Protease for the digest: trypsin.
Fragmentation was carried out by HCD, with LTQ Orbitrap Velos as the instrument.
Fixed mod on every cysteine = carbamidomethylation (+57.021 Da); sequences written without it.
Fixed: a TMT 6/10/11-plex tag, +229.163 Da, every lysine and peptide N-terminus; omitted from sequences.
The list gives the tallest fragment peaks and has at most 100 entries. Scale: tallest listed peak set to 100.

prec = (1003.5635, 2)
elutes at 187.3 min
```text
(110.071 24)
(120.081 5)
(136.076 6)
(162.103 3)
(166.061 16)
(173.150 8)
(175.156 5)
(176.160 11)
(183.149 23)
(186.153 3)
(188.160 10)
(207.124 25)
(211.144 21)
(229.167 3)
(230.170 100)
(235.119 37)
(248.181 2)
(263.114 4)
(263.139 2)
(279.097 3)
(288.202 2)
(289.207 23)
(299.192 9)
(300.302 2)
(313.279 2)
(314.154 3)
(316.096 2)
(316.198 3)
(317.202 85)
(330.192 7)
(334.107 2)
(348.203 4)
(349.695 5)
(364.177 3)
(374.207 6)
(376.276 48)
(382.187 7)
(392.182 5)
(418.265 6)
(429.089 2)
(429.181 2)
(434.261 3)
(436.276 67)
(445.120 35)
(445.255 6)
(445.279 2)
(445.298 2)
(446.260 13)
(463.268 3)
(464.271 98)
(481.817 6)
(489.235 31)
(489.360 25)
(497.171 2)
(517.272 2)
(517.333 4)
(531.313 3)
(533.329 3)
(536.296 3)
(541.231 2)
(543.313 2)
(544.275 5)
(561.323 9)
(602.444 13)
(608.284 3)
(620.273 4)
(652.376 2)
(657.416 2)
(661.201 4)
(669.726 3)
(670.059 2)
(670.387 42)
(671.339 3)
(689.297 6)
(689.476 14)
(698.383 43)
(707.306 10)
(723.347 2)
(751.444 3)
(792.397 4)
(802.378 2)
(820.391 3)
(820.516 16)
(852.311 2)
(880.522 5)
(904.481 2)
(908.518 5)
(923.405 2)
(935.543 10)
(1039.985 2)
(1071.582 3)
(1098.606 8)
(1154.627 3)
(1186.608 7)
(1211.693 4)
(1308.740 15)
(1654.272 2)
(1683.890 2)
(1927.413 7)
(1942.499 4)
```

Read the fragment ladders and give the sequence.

Precursor m/z = 1003.5635, charge = 2+, neutral mass = 2005.112 Da.

y ladder, read from the C-terminal end, beginning with water plus a proton (19.018):
y1 376.276: +357.258 = K(+229.16)
y2 489.360: +113.084 = L/I
y3 602.444: +113.084 = L/I
y4 689.476: +87.032 = S
y5 820.516: +131.040 = M
y6 935.543: +115.027 = D
y7 1098.606: +163.063 = Y
y8 1211.693: +113.087 = L/I
y9 1308.740: +97.047 = P
Difference between MH+ and the last y ion: 697.38 = a gap, left open

b series, N-terminal end first, starting from the mass of a proton (1.007):
b1 317.202: +316.195 = S with the terminal +229.16
b2 464.271: +147.069 = F
b3 561.323: +97.052 = P
b4 698.383: +137.060 = H
b6 908.518: +210.135 = a gap that fits L/I + P (order open)
b7 1071.582: +163.064 = Y
b8 1186.608: +115.026 = D

Matched peptide: SFPHPLYDMSLLK. Calculated mass: 2005.111 Da. The steps do not tell L from I, so the letters chosen there are not shown by the ladders.

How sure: high, 99%
Peak labels: 376.276 is y1 | 489.360 is y2 | 602.444 is y3 | 689.476 is y4 | 820.516 is y5 | 935.543 is y6 | 1098.606 is y7 | 1211.693 is y8 | 1308.740 is y9 | 317.202 is b1 | 464.271 is b2 | 561.323 is b3 | 698.383 is b4 | 908.518 is b6 | 1071.582 is b7 | 536.296 is b7²⁺ | 1186.608 is b8 | 446.260 is b2-H2O | 543.313 is b3-H2O | 289.207 is a1 | 436.276 is a2 | 533.329 is a3 | 670.387 is a4 | 880.522 is a6 | 183.149 is internal PL-CO | 207.124 is internal PH-CO | 211.144 is internal PL | 235.119 is internal PH | 279.097 is internal YD | 316.096 is internal DMS-H2O | 334.107 is internal DMS | 348.203 is internal HPL | 374.207 is internal PLY | 382.187 is internal FPH | 392.182 is internal LYD | 445.255 is internal PHPL | 489.235 is internal PLYD | 497.171 is internal YDMS | 620.273 is internal PLYDM | 707.306 is internal PLYDMS | 723.347 is internal PHPLYD | 110.071 is imm. H | 120.081 is imm. F | 136.076 is imm. Y | 230.170 is tag ion